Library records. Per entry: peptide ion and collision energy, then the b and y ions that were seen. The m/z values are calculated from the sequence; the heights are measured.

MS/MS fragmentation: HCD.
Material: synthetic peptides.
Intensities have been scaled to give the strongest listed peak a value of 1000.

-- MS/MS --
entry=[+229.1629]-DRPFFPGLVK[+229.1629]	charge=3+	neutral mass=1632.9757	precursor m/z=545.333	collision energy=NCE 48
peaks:
1. 1159.646 / 49 "b(8)"
2. 1046.562 / 122 "b(7)"
3. 892.488 / 61 "b(5)"
4. 889.571 / 24 "y(6)"
5. 745.419 / 73 "b(4)"
6. 742.502 / 390 "y(5)"
7. 645.450 / 439 "y(4)"
8. 629.861 / 12 "b(9)²⁺"
9. 598.351 / 24 "b(3)"
10. 588.428 / 146 "y(3)"
11. 580.327 / 73 "b(8)²⁺"
12. 523.785 / 329 "b(7)²⁺"
13. 501.298 / 134 "b(2)"
14. 495.274 / 110 "b(6)²⁺"
15. 475.344 / 598 "y(2)"
16. 446.748 / 85 "b(5)²⁺"
17. 376.276 / 1000 "y(1)"
18. 373.213 / 122 "b(4)²⁺"
19. 371.755 / 37 "y(5)²⁺"
20. 345.197 / 342 "b(1)"
21. 299.679 / 49 "b(3)²⁺"
22. 251.153 / 146 "b(2)²⁺"

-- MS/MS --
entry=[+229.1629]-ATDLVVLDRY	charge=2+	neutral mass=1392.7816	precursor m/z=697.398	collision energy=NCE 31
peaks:
1. 1093.589 / 370 "y(9)"
2. 1056.614 / 810 "b(8)"
3. 992.541 / 160 "y(8)"
4. 941.587 / 210 "b(7)"
5. 877.514 / 1000 "y(7)"
6. 828.503 / 700 "b(6)"
7. 764.430 / 120 "y(6)"
8. 729.434 / 940 "b(5)"
9. 665.362 / 100 "y(5)"
10. 630.366 / 440 "b(4)"
11. 606.861 / 550 "b(9)²⁺"
12. 566.293 / 80 "y(4)"
13. 517.282 / 1000 "b(3)"
14. 453.209 / 60 "y(3)"
15. 402.255 / 100 "b(2)"
16. 338.182 / 930 "y(2)"
17. 301.207 / 230 "b(1)"
18. 182.081 / 30 "y(1)"

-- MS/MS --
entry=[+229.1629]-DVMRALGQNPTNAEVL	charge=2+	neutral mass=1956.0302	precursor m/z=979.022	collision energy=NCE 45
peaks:
1. 1214.651 / 230 "b(9)"
2. 1100.608 / 170 "b(8)"
3. 972.550 / 190 "b(7)"
4. 915.528 / 90 "b(6)"
5. 763.901 / 250 "b(12)²⁺"
6. 731.407 / 180 "b(4)"
7. 706.880 / 160 "b(11)²⁺"
8. 656.356 / 310 "b(10)²⁺"
9. 607.829 / 670 "b(9)²⁺"
10. 575.306 / 350 "b(3)"
11. 550.808 / 280 "b(8)²⁺"
12. 444.266 / 540 "b(2)"
13. 345.197 / 1000 "b(1)"
14. 231.170 / 250 "y(2)"
15. 132.102 / 90 "y(1)"

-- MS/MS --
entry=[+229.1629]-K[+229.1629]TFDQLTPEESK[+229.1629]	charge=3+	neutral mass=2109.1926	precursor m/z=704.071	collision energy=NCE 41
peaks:
1. 1191.714 / 10 "b(6)"
2. 1078.630 / 50 "b(5)"
3. 1032.578 / 10 "y(7)"
4. 950.571 / 90 "b(4)"
5. 919.493 / 40 "y(6)"
6. 818.446 / 290 "y(5)"
7. 721.393 / 110 "y(4)"
8. 688.476 / 10 "b(2)"
9. 646.884 / 30 "b(7)²⁺"
10. 596.361 / 120 "b(6)²⁺"
11. 592.350 / 180 "y(3)"
12. 587.428 / 40 "b(1)"
13. 539.818 / 460 "b(5)²⁺"
14. 475.789 / 1000 "b(4)²⁺"
15. 463.308 / 200 "y(2)"
16. 418.276 / 40 "b(3)²⁺"
17. 409.727 / 40 "y(5)²⁺"
18. 376.276 / 100 "y(1)"
19. 344.742 / 30 "b(2)²⁺"
20. 294.218 / 20 "b(1)²⁺"

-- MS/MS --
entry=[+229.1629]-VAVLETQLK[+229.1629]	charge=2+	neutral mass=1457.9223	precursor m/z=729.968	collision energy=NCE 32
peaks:
1. 1130.698 / 770 "y(8)"
2. 1083.661 / 230 "b(8)"
3. 1059.661 / 350 "y(7)"
4. 970.577 / 330 "b(7)"
5. 960.593 / 750 "y(6)"
6. 847.509 / 520 "y(5)"
7. 842.518 / 210 "b(6)"
8. 741.471 / 530 "b(5)"
9. 718.466 / 620 "y(4)"
10. 617.418 / 260 "y(3)"
11. 612.428 / 520 "b(4)"
12. 499.344 / 1000 "b(3)"
13. 489.360 / 390 "y(2)"
14. 400.276 / 890 "b(2)"
15. 376.276 / 660 "y(1)"
16. 329.239 / 960 "b(1)"

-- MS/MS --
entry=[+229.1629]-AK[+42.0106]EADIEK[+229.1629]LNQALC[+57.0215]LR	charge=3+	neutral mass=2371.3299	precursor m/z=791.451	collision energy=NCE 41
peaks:
1. 1028.546 / 170 "b(7)"
2. 987.540 / 130 "y(8)"
3. 906.517 / 60 "b(12)²⁺"
4. 899.504 / 170 "b(6)"
5. 874.456 / 220 "y(7)"
6. 870.998 / 80 "b(11)²⁺"
7. 806.969 / 60 "b(10)²⁺"
8. 793.966 / 150 "y(11)²⁺"
9. 786.419 / 1000 "b(5)"
10. 760.413 / 80 "y(6)"
11. 749.948 / 40 "b(9)²⁺"
12. 737.424 / 50 "y(10)²⁺"
13. 693.406 / 230 "b(8)²⁺"
14. 672.903 / 70 "y(9)²⁺"
15. 671.393 / 210 "b(4)"
16. 632.355 / 150 "y(5)"
17. 600.355 / 500 "b(3)"
18. 561.318 / 140 "y(4)"
19. 471.313 / 660 "b(2)"
20. 448.234 / 170 "y(3)"
21. 393.713 / 60 "b(5)²⁺"
22. 336.200 / 40 "b(4)²⁺"
23. 301.207 / 670 "b(1)"
24. 288.203 / 200 "y(2)"
25. 175.119 / 930 "y(1)"